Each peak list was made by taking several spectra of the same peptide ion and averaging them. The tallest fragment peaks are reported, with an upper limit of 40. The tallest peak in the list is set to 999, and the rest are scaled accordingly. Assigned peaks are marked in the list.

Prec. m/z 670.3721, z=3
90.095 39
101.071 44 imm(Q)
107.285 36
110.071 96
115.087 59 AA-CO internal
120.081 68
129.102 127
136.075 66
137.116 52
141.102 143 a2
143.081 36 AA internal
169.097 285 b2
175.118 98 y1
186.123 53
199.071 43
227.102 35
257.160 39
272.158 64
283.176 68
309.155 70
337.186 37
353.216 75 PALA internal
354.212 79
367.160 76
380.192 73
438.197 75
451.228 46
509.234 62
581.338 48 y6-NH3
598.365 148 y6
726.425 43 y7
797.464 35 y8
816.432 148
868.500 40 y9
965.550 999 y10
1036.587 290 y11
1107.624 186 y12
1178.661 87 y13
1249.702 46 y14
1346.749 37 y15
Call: APAK(+8.01)ESAPAAAAPAAQPALAAR - confident, 99%
Elemental formula: C81[13C]6H145N25[15N]2O27 | Monoisotopic mass: 2008.0945 Da | Cleavages seen: 12 of 21 | Protein: Dihydrolipoyllysine-residue succinyltransferase component of 2-oxoglutarate dehydrogenase complex (sucB, P0AFG6) | Residues the ladder does not order: A1-P2, A3-A7, P17-A21

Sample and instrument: This one is from Escherichia coli. Fragmented using HCD.